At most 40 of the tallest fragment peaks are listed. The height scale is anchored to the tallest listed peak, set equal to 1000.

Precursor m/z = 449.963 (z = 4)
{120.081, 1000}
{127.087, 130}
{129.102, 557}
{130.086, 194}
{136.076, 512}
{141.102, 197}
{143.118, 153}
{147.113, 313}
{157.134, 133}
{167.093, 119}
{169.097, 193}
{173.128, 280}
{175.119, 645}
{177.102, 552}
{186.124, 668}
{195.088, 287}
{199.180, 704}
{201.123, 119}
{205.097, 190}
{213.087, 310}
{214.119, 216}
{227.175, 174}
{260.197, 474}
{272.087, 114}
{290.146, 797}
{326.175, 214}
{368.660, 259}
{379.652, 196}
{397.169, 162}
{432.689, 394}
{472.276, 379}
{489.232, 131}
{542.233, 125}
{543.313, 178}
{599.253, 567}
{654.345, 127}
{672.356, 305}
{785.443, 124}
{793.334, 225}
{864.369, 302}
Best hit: NVGFDSSLIAGHGHDDR
Confidence: firm
Monoisotopic mass: 1795.8238 Da | Cleavages seen: 9 of 16 | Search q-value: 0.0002 | From protein: M18 family aminopeptidase (TDE_2589, Q73K28) | Measured neutral mass: 1795.823 Da | Residues the ladder does not order: N1-V2, G3-L8, H14-D15
Peak annotations:
175.12,y_1
290.15,y_2
542.23,y_4
599.25,y_5
368.66,y_6^2
793.33,y_7
397.17,y_7^2
864.37,y_8
432.69,y_8^2
489.23,y_9^2
214.12,b_2
186.12,a_2
167.09,int GH-CO
173.13,int SL-CO
177.10,int GF-CO
195.09,int GH
199.18,int LI-CO
201.12,int SL
205.10,int GF
227.18,int LI
120.08,imm F

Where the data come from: Taxon: Treponema denticola ATCC 35405. Sample conditions: strain: ATCC 35405. The digestion used trypsin. Instrument of acquisition: Q Exactive.